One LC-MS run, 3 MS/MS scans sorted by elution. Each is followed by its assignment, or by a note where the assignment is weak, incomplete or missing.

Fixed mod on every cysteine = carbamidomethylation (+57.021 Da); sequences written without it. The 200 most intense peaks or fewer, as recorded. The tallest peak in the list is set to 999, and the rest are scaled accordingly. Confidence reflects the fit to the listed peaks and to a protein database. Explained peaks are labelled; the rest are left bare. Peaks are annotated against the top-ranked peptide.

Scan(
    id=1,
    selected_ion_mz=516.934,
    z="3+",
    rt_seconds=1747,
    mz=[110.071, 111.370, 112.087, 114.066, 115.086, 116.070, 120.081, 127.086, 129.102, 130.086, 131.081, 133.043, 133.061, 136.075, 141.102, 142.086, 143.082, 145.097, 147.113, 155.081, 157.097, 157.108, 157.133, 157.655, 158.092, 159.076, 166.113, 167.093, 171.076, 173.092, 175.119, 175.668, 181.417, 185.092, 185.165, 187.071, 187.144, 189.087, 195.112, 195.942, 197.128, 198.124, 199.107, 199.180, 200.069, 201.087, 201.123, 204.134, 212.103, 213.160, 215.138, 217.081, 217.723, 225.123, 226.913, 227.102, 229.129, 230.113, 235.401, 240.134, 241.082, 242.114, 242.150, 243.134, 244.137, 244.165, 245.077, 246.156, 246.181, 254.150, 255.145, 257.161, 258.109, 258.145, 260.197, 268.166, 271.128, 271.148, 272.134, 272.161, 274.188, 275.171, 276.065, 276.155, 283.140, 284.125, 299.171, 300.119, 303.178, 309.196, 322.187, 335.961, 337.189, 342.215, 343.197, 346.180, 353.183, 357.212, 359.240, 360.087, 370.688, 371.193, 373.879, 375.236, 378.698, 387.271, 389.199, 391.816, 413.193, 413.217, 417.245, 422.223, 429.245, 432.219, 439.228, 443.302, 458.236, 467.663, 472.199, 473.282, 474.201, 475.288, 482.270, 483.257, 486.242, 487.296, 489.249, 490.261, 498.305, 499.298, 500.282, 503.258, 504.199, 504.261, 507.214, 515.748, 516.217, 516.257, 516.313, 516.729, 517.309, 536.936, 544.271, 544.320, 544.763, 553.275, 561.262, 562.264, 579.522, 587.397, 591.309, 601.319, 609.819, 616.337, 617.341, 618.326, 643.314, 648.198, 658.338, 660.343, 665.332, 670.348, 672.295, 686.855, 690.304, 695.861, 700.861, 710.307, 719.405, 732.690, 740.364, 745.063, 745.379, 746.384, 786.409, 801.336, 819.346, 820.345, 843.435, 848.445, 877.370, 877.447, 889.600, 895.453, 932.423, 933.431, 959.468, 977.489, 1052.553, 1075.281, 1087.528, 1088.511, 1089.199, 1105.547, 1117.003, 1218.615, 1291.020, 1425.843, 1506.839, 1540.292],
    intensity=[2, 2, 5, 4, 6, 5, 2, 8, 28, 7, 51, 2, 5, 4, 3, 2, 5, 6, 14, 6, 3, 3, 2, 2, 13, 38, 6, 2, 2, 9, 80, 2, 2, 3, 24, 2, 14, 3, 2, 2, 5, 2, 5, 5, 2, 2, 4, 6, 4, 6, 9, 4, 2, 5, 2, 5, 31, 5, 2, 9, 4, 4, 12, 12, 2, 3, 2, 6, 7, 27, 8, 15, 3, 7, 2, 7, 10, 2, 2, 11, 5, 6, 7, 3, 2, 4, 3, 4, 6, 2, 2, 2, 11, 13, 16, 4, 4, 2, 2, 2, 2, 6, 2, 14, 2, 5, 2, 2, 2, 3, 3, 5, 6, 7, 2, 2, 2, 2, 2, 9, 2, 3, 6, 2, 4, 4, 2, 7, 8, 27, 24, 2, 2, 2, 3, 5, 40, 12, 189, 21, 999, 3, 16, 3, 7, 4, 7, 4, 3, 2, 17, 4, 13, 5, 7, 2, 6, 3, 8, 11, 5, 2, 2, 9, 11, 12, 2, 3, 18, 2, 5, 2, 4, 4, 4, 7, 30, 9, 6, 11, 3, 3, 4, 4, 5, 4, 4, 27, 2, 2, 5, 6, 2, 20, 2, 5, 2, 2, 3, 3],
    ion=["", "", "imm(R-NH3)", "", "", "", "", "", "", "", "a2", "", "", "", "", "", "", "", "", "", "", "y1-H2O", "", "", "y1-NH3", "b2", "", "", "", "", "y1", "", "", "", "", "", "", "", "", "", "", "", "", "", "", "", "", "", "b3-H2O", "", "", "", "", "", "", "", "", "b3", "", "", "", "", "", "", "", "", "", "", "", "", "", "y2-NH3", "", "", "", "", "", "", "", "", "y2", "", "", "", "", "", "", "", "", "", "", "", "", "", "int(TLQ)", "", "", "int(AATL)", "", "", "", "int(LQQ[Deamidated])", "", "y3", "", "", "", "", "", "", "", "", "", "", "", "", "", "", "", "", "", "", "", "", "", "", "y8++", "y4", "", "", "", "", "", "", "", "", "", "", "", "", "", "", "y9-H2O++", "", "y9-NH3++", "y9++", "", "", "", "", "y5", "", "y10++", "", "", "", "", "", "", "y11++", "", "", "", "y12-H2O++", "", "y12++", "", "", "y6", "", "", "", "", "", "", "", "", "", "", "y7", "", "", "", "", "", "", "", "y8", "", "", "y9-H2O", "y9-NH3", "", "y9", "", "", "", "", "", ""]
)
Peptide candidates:
#1 SAATLQQ[Deamidated]EKTDTVR (95%)
Bonds covered: 12 of 13

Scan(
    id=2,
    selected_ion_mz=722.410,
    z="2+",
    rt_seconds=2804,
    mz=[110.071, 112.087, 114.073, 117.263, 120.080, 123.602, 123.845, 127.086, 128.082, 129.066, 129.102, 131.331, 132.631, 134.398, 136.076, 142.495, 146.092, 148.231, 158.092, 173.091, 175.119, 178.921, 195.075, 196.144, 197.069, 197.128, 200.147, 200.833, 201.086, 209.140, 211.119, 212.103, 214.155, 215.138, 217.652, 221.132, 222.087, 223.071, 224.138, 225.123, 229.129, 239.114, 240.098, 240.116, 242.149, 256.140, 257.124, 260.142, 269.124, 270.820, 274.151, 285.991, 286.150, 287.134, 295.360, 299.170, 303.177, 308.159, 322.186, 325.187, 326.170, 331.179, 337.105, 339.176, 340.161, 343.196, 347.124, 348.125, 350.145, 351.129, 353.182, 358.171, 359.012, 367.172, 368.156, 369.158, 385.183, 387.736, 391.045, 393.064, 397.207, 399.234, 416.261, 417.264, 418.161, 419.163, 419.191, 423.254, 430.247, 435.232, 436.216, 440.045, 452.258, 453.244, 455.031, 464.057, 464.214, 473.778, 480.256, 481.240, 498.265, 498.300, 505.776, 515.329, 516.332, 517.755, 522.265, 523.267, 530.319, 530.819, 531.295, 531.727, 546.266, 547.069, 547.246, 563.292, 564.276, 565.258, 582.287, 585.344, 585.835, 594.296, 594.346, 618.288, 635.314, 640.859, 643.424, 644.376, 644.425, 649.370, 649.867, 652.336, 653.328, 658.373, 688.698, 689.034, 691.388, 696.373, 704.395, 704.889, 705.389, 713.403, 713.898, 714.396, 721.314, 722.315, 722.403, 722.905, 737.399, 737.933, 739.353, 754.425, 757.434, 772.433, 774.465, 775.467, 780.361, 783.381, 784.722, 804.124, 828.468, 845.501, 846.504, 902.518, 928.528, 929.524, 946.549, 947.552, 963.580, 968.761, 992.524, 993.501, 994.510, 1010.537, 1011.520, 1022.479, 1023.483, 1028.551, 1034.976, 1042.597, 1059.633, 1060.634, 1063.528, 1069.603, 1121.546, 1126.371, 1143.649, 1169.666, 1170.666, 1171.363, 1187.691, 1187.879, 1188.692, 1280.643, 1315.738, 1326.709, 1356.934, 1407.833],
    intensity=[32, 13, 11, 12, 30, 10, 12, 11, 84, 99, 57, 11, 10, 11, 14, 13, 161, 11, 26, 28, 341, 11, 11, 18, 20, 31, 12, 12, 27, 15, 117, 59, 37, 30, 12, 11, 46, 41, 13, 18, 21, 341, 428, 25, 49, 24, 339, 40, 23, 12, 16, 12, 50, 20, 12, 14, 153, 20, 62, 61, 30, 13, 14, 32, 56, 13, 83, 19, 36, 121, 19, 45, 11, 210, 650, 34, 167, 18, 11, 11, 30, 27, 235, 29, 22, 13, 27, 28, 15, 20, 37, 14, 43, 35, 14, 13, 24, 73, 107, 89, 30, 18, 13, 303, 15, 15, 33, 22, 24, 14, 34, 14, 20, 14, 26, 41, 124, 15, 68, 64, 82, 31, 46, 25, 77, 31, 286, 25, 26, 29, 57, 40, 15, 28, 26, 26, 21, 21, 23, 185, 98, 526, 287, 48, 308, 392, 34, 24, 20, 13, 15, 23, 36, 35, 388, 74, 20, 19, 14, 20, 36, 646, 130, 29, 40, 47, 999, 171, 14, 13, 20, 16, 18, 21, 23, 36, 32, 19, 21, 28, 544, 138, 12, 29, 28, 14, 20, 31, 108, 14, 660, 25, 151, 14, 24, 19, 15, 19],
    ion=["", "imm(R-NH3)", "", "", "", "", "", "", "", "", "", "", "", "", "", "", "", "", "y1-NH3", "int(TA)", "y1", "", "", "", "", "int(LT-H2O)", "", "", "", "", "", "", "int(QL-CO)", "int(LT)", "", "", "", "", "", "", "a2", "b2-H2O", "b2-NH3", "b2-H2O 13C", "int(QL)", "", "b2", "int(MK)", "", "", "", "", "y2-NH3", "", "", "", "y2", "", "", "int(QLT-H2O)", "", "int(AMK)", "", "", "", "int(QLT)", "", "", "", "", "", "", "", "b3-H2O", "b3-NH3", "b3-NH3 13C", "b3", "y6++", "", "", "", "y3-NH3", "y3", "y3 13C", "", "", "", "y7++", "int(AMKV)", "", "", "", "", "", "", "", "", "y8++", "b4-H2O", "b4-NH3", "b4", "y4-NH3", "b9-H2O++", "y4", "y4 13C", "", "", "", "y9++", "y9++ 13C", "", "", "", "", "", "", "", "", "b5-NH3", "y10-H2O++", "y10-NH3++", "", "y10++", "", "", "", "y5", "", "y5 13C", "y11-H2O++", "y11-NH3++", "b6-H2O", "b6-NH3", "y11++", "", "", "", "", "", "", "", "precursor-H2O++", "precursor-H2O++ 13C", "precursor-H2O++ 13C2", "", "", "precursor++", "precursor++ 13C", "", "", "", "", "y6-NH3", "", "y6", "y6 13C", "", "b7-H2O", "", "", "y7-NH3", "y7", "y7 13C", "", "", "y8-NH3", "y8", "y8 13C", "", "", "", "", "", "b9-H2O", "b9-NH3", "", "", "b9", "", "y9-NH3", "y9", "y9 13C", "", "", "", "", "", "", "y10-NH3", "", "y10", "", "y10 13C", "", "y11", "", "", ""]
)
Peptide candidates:
#1 QQQLTAMKVIQR (50%)
#2 QQQLTAMKVLQR (50%)

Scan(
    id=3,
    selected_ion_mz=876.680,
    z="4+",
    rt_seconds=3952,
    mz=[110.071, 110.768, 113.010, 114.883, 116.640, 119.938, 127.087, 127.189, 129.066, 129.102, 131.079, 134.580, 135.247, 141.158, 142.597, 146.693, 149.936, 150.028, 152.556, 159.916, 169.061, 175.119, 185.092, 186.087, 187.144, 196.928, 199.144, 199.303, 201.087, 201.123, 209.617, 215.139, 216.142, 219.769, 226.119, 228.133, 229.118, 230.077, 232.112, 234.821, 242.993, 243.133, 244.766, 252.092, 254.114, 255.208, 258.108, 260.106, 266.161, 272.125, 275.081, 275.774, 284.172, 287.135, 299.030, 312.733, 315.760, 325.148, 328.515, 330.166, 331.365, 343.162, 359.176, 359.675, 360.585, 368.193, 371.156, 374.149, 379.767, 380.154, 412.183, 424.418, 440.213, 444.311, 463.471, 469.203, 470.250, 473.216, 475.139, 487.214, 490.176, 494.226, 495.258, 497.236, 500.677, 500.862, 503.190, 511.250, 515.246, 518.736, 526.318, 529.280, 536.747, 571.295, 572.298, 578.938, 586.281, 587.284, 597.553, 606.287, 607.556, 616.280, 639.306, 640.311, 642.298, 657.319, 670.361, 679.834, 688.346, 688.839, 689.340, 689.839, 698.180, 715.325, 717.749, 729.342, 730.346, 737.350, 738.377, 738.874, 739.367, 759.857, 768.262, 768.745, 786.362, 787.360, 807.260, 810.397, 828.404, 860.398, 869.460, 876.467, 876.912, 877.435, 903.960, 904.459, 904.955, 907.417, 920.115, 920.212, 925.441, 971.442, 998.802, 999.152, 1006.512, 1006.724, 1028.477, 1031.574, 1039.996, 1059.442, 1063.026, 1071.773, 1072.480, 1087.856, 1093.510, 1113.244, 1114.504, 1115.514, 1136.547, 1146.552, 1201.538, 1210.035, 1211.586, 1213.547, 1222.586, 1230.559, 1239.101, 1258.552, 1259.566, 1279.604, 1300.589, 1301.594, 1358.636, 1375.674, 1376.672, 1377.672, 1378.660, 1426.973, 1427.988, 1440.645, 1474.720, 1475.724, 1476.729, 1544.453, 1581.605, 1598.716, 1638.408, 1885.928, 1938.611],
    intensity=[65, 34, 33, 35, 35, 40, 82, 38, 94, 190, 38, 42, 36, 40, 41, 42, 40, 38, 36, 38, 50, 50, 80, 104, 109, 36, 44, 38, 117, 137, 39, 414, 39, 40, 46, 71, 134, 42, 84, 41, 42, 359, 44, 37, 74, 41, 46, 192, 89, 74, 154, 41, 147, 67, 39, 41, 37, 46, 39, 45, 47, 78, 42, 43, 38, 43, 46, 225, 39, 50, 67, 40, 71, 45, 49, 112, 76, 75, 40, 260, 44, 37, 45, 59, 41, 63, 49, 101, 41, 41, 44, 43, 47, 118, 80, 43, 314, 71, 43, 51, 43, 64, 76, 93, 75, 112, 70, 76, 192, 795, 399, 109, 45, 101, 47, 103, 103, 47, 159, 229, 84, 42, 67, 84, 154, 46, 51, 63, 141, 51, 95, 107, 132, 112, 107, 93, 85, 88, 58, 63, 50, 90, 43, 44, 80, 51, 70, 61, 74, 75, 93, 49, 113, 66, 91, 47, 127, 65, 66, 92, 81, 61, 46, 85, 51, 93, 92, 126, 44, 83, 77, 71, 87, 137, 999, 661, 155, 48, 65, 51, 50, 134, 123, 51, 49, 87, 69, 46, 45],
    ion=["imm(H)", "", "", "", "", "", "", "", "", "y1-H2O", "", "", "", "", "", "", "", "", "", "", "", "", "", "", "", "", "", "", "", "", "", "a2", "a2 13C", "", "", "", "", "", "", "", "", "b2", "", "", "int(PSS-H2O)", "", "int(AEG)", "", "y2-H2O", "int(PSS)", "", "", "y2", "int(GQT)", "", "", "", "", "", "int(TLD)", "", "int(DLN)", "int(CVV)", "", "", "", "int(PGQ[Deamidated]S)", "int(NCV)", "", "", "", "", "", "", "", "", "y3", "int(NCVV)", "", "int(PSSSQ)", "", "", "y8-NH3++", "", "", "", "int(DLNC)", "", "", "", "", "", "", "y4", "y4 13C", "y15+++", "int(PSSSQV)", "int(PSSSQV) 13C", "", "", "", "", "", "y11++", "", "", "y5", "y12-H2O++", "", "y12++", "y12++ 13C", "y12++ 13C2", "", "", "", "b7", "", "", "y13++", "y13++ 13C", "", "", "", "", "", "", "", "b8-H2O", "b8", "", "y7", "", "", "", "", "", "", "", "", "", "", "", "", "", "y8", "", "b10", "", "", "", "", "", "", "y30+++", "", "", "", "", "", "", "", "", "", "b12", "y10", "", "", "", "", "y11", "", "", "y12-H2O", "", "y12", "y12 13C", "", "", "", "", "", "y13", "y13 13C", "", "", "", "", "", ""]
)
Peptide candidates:
#1 IEPSSSQVAEGQTLDLNCVVPGQ[Deamidated]SHAQVTWHK (90%)
Bonds covered: 16 of 31

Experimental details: Sample source (organism): Homo sapiens. Sample conditions: clinical group: histologically normal; time: adult; material: gallbladder; extract: basic reversed-phase peptide fractionation; method: basic reversed-phase fractionation, LTQ Orbitrap Elite; fraction: 11. Enzyme: trypsin. Fragmentation was done with HCD.